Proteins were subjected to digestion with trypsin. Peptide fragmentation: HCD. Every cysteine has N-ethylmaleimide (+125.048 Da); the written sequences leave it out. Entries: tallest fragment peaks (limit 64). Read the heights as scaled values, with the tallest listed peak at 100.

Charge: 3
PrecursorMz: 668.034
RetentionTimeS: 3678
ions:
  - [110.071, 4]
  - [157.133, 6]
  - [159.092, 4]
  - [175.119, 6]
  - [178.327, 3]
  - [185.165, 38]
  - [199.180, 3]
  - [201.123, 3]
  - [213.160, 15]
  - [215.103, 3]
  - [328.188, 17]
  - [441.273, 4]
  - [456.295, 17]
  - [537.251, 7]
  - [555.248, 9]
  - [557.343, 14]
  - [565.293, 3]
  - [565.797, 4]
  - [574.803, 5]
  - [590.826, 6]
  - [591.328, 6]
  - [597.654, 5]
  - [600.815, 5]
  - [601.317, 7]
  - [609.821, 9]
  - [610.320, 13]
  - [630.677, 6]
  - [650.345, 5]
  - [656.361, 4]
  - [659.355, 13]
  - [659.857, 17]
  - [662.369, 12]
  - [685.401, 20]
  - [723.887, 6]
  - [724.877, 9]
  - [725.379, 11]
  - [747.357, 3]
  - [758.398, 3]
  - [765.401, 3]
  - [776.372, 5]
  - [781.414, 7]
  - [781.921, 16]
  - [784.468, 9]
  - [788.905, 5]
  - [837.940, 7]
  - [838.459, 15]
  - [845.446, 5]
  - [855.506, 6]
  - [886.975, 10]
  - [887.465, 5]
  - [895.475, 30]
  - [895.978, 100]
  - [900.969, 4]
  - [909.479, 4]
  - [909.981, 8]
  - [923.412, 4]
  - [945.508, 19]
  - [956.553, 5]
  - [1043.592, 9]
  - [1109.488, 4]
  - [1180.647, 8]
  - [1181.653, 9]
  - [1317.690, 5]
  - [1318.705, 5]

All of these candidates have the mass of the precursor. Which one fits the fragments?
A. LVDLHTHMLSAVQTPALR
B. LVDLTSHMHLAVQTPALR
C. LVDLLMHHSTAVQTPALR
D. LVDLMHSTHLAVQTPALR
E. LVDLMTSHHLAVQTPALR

C, that is, LVDLLMHHSTAVQTPALR.

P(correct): 0.99
Identified fragments: 110.071 (H immonium); 175.119 (y1); 185.165 (a2); 213.160 (b2); 215.103 (internal-VD); 328.188 (b3); 441.273 (b4); 456.295 (y4); 557.343 (y5); 565.293 (b10-H2O 2+); 565.797 (b10-H2O 2+ 13C); 590.826 (y11 2+); 591.328 (y11 2+ 13C); 600.815 (b11-H2O 2+); 609.821 (b11 2+); 610.320 (b11 2+ 13C); 650.345 (b12-H2O 2+); 659.355 (b12 2+); 659.857 (b12 2+ 13C); 685.401 (b6); 724.877 (y13 2+); 725.379 (y13 2+ 13C); 765.401 (b14-NH3 2+); 781.414 (y14 2+); 784.468 (y7); 855.506 (y8); 895.475 (y16 2+); 956.553 (y9); 1043.592 (y10); 1180.647 (y11); 1181.653 (y11 13C)